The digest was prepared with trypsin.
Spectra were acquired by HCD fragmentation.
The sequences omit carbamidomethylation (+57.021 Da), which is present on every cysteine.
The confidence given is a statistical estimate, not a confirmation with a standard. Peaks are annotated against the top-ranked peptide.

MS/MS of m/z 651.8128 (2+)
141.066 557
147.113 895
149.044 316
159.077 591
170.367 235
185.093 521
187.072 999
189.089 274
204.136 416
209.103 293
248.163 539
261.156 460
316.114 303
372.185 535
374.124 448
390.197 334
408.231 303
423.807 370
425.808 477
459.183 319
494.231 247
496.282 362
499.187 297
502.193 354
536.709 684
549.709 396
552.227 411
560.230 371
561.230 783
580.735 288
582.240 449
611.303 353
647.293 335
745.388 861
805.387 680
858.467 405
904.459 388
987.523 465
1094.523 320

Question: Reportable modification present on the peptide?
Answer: No, nothing to report.

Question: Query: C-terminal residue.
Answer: Lysine, symbol K.

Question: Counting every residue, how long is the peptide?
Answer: Length: 11 residues.

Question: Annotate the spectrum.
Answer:
147.113 y1
159.077 a2
187.072 b2
261.156 y2
316.114 b3
372.185 y3-H2O
390.197 y3
745.388 y6
858.467 y7
987.523 y8

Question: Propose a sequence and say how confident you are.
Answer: ADEELNQIENK
Reliability: near certain, 99%
Could also be: none

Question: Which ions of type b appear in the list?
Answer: b2 and b3.

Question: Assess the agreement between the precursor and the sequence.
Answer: Calc. m/z 651.8122, error +0.9 ppm.